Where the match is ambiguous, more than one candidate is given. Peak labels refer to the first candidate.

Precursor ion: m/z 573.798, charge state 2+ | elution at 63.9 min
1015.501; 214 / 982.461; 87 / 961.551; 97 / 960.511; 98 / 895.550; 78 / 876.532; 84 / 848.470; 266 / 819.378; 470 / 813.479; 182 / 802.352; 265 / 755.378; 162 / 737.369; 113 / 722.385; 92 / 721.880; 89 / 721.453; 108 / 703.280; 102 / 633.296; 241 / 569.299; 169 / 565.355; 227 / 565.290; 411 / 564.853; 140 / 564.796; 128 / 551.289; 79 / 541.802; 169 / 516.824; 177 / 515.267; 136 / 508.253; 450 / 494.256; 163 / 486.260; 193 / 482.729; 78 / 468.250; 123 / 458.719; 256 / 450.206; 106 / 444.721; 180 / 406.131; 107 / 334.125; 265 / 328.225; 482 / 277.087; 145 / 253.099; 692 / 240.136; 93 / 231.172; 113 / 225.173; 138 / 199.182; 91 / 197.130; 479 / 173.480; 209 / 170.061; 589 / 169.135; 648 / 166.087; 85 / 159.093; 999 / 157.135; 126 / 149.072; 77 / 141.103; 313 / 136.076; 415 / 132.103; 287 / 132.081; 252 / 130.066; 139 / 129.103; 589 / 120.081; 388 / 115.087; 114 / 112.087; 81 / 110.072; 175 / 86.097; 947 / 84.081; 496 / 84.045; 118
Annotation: 132.103 y1; 231.172 y2; 328.225 y3; 813.479 y7; 960.511 y8; 334.125 b2; 819.378 b6; 458.719 b7++; 1015.501 b8; 508.253 b8++; 703.280 b5-NH3; 755.378 b6-CH4SO; 802.352 b6-NH3; 450.206 b7-NH3++; 541.802 p-CH4SO++; 564.796 p-H2O++; 565.290 p-NH3++; 406.131 int M(+15.99)EE; 486.260 int EEKV; 84.045 Imm-E-H2O; 84.081 Imm-K-NH3; 86.097 Imm-L/I; 159.093 Imm-W
Leading candidate: WM(+15.99)EEKVPVI - confident, 99%
Modifications: oxidation on M2 | Elemental formula: C53H83N11O15S | Share of listed intensity explained: 45% | Backbone bonds with an ion: 5 of 8 | Protein: ATP-dependent DNA helicase Q5 (RECQL5, O94762) | Species: Homo sapiens | Neutral mass: 1145.581 Da | Order not shown by the fragments: E3-V6

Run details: Species of origin: Homo sapiens. The sample: run type: fraction series; strain: SK-N-MC expressing HLA-A*02:01; material: cells; health: Ewing sarcoma; treatment: interferon gamma; dose: 100 IU/mL; time: 24 h; extract: HLA class I peptides (bb7.2 immunoprecipitation); fraction: 5. Protease digestion: not performed. Instrument = Orbitrap Fusion; fragmentation = HCD.